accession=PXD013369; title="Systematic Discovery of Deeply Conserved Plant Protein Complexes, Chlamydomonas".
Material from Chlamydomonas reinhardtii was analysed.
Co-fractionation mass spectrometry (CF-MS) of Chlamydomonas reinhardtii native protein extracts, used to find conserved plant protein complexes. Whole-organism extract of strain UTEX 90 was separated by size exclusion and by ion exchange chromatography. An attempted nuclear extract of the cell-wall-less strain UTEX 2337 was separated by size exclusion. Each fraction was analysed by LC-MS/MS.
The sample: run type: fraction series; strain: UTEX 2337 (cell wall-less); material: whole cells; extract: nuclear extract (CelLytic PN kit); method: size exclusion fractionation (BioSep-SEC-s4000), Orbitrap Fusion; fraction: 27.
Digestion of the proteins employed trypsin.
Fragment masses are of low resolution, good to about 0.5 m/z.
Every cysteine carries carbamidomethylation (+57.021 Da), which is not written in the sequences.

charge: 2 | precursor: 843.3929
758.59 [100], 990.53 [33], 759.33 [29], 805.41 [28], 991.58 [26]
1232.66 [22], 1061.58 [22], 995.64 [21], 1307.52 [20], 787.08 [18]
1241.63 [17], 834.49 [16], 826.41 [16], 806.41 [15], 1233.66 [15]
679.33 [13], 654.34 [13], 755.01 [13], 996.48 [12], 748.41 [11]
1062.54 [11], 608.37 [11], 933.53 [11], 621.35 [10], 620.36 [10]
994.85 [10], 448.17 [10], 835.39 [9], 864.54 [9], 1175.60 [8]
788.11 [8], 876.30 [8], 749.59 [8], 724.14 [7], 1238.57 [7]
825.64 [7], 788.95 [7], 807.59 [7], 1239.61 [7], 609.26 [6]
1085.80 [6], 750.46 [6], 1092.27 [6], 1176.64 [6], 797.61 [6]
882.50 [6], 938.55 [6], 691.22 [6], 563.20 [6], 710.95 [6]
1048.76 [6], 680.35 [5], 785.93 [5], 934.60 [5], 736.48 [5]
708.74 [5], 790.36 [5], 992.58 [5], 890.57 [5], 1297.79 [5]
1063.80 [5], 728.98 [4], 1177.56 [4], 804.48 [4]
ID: LGPWGNAGGAGGAGDSWR - 99%
Elemental formula: C73H104N24O23
Error: +0.4 ppm
Intensity explained: 62%
Bond coverage: 13 of 17
Source protein: Uncharacterized protein (CHLRE_06g278098v5, A0A2K3DNT9)
Organism: Chlamydomonas reinhardtii
Labelled peaks: y3 = 448.17, y4 = 563.20, b6-NH3 = 608.37, y5 = 620.36, b7-NH3 = 679.33, b7-NH3 isotope = 680.35, b8-NH3 = 736.48, y7 = 748.41, y16 2+ = 758.59, y17 2+ = 787.08, y8 = 805.41, y8 isotope = 806.41, parent-H2O 2+ = 834.49, b10-NH3 = 864.54, y10 = 933.53, y10 isotope = 934.60, b11 = 938.55, y11 = 990.53, y11 isotope = 991.58, b12 = 995.64, b12 isotope = 996.48, y12 = 1061.58, y12 isotope = 1062.54, y13 = 1175.60, y13 isotope = 1176.64, y14 = 1232.66, y14 isotope = 1233.66, b15 = 1238.57, b15 isotope = 1239.61